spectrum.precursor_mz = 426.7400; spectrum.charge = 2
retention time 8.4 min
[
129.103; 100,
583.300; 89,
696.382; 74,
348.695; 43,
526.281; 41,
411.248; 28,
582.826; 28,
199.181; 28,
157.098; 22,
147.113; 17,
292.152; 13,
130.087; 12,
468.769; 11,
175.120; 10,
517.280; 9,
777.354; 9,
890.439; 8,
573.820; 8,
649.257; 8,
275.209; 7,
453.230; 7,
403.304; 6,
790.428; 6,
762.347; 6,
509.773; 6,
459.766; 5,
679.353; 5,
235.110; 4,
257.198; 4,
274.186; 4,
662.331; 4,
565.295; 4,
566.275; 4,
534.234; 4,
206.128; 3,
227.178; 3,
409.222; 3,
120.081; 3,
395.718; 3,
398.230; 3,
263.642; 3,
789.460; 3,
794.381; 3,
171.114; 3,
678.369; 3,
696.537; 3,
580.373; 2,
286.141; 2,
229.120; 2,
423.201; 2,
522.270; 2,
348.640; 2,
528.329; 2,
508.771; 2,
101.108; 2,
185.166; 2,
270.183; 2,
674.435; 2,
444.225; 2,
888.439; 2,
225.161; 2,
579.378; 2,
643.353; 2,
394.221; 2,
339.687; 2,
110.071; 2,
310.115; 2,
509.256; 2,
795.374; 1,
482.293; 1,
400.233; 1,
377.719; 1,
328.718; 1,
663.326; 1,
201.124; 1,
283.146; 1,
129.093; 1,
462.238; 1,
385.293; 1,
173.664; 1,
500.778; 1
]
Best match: GVLGDHVR
Confidence: 99%
Mods: none; Formula: C36H61N13O11; Calculated monoisotopic mass: 851.4613 Da; Error: +4.8 ppm; Share of listed intensity explained: 64%; Bond coverage: 7 of 7; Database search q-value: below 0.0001; Species: Acididesulfobacillus acetoxydans; Measured neutral mass: 851.465 Da
Explained peaks:
ion	m/z
y1	175.120
y2	274.186
y3	411.248
y4	526.281
y4++	263.642
y5	583.300
y5++	292.152
y6	696.382
y6++	348.695
y7++	398.230
b2	157.098
b3	270.183
b7	678.369
b7++	339.687
y3-NH3	394.221
y4-NH3	509.256
y5-H2O	565.295
y5-NH3	566.275
y5-H2O++	283.146
y6-NH3	679.353
a2	129.103
LG internal	171.114
LGD internal	286.141
GDH internal	310.115
LGDH internal	423.201
imm H	110.071

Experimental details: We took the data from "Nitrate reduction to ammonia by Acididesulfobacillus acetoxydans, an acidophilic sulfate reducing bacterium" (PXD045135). Source organism: Acididesulfobacillus acetoxydans. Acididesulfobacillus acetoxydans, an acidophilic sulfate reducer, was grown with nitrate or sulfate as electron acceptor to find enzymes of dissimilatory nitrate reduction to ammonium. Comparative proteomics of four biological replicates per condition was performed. Digestion of the proteins employed trypsin. Note that the data were acquired on Orbitrap Exploris 480 with HCD fragmentation.